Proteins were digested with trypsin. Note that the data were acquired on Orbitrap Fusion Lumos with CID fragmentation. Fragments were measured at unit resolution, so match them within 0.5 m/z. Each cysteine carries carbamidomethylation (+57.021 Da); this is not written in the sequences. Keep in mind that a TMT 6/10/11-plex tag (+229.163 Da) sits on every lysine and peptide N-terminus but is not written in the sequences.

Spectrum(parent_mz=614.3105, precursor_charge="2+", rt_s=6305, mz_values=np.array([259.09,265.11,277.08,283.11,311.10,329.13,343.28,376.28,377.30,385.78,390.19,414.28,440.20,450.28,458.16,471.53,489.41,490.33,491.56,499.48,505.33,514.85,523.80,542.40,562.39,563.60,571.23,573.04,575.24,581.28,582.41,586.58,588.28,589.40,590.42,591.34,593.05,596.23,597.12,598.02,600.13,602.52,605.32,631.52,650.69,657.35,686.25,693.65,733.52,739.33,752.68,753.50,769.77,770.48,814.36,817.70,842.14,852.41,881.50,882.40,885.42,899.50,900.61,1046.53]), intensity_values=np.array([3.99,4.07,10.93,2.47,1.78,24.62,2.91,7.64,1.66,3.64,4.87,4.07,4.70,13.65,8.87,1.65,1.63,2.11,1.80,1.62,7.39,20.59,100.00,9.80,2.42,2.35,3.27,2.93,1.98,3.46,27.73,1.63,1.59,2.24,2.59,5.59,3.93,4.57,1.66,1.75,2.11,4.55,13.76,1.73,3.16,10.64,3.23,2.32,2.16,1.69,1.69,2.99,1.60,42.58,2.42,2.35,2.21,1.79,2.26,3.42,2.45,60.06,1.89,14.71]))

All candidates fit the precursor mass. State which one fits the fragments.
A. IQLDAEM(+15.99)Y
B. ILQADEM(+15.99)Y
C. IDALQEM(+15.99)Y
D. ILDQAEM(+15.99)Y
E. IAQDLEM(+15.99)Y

The peptide is IAQDLEM(+15.99)Y (E). Ion matches (b and y): 8 for A, 8 for B, 8 for C, 9 for D and 13 for E.

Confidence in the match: confident
Peaks accounted for: 329.13 (y2); 343.28 (b1); 414.28 (b2); 440.20 (y3-H2O); 458.16 (y3); 542.40 (b3); 571.23 (y4); 605.32 (precursor-H2O++); 657.35 (b4); 686.25 (y5); 753.50 (b5-NH3); 770.48 (b5); 814.36 (y6); 881.50 (b6-H2O); 882.40 (b6-NH3); 885.42 (y7); 899.50 (b6); 900.61 (b6 13C); 1046.53 (b7)